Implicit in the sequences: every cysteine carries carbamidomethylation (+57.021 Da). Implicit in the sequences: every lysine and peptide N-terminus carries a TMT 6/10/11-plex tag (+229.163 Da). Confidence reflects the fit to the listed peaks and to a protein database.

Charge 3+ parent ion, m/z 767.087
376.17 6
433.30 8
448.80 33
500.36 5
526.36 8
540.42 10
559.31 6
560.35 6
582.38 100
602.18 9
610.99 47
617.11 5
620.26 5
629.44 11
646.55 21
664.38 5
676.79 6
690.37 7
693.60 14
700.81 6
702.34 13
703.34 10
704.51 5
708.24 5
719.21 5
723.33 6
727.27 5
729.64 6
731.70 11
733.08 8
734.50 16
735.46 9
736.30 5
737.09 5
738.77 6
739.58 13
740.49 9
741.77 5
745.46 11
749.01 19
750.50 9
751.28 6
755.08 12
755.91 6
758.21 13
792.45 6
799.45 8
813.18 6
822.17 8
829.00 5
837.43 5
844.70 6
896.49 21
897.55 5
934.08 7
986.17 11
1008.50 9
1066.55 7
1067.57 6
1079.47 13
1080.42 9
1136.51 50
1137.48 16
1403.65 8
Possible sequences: no confident match
Precursor neutral mass: 2298.239 Da

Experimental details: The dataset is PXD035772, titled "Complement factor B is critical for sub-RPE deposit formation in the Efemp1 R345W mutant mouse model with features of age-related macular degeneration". Species sampled: Mus musculus. Protease: trypsin. These are CID spectra acquired on Orbitrap Fusion Lumos. Fragments were measured at unit resolution, so match them within 0.5 m/z.